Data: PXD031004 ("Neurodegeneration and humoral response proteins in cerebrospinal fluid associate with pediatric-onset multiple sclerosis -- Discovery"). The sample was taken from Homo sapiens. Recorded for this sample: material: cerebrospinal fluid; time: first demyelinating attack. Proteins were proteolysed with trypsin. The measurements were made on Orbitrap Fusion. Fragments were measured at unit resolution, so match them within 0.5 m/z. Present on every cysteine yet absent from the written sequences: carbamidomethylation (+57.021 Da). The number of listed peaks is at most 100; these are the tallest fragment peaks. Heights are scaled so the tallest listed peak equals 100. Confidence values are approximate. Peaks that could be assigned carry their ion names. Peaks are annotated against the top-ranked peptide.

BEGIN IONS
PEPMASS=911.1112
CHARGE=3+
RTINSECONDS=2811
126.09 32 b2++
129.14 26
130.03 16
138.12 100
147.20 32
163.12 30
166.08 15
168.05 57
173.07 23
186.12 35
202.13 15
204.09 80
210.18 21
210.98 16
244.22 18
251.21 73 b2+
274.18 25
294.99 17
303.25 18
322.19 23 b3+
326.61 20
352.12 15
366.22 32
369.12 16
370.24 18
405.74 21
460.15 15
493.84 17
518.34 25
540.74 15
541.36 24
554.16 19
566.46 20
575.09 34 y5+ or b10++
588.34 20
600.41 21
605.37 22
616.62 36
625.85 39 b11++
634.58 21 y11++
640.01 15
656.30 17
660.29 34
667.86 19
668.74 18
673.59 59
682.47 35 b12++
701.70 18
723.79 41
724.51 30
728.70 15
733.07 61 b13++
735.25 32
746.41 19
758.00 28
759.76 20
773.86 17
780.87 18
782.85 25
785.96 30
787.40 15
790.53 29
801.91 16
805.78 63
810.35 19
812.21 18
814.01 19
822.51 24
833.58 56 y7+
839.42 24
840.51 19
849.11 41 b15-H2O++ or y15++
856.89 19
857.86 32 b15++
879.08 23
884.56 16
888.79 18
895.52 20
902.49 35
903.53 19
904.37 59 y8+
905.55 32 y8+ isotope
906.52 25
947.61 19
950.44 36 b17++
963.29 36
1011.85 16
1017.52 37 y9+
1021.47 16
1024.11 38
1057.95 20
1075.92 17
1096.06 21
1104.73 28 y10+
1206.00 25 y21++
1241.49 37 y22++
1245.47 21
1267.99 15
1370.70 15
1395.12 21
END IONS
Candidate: IHATDRDPQDTLTYSLAEEETLGR
Conf.: almost certain, 99%
Mass error: +0.8 ppm
Share of listed intensity explained: 26%
Bond coverage: 9 of 23
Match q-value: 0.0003
Order not shown by the fragments: I1-H2, T4-T11, E18-R24